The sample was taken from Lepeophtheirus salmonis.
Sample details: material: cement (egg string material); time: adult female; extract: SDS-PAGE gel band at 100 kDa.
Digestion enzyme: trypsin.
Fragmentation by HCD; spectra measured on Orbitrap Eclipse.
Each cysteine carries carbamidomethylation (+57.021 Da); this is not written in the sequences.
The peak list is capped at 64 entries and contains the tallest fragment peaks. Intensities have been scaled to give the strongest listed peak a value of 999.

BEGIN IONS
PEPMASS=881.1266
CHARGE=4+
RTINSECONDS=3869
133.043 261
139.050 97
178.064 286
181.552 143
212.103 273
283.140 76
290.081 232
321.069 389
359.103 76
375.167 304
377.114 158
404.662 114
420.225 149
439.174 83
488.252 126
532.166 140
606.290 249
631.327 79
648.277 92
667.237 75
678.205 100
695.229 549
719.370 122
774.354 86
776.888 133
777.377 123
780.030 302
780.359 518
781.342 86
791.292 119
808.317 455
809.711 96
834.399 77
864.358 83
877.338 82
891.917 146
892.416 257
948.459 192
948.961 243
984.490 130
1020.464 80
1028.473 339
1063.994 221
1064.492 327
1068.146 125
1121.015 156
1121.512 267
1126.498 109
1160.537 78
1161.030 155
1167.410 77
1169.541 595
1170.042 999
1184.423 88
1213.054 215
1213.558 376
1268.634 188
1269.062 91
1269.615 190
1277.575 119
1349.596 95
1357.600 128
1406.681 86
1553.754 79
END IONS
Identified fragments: 133.04 a1; 212.10 int(PN); 283.14 int(PNA); 290.08 int(CE); 321.07 b2; 359.10 int(CES-H2O); 375.17 int(PNY); 377.11 int(CES); 420.23 y3; 488.25 int(PNYI); 532.17 b4; 606.29 y5; 667.24 a5; 678.21 b5-NH3; 695.23 b5; 719.37 y6; 776.89 y13++; 780.03 y20+++; 780.36 y20+++ 13C; 791.29 b6-NH3; 808.32 b6; 834.40 y14++; 891.92 y15++; 892.42 y15++ 13C; 948.46 y16++; 948.96 y16++ 13C; 984.49 y8; 1028.47 y17++; 1063.99 y18++; 1064.49 y18++ 13C; 1121.02 y19++; 1121.51 y19++ 13C; 1160.54 y20-H2O++; 1161.03 y20-NH3++; 1169.54 y20++; 1170.04 y20++ 13C; 1184.42 b9; 1213.05 y21++; 1213.56 y21++ 13C; 1268.63 y11; 1269.06 y22-NH3++; 1277.58 y22++; 1357.60 y23++
Possible sequences:
  CCPNYICESPNACIDDFHGNLHQIGESWK | confident
Bond coverage: 19 of 28 | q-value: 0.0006